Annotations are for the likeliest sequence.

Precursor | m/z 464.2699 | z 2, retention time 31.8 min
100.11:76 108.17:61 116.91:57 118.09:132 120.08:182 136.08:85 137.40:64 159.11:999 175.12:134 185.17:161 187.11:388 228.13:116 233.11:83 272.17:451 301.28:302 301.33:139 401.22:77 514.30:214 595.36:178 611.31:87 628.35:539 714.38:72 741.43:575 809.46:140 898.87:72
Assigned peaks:
175.12	y(1)
272.17	y(2)
401.22	y(3)
514.30	y(4)
628.35	y(5)
741.43	y(6)
187.11	b(2)
611.31	y(5)-NH3
159.11	a(2)
228.13	int. IN
Leading candidate: SVINLEPR
Assignment confidence: high
PTMs: none
Calculated monoisotopic mass: 926.5185 Da
Precursor error: +7.2 ppm
Matched intensity: 67%
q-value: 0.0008
Protein's organism: Homo sapiens
Precursor neutral mass: 926.525 Da
Cleavage: one end was not made by the enzyme

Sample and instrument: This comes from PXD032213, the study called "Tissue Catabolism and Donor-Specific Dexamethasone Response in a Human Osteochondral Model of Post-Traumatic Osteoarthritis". The sample was taken from Homo sapiens. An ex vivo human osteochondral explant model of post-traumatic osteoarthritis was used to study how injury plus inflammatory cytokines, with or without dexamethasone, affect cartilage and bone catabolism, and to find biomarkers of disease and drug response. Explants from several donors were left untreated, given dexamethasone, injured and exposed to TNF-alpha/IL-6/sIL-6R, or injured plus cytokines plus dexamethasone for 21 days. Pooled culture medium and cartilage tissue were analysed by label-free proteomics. Conditions of this sample: material: explant culture medium; clinical group: normal (Collins grade 0-1); treatment: mechanical injury + TNF-alpha/IL-6/sIL-6R; dose: 60% strain impact; 25 ng/mL TNF-alpha + 50 ng/mL IL-6 + 250 ng/mL sIL-6R; time: pooled medium days 3-21; medium: low-glucose phenol red-free DMEM. The digest was prepared with trypsin. Note that the data were acquired on Q Exactive HF-X with HCD fragmentation.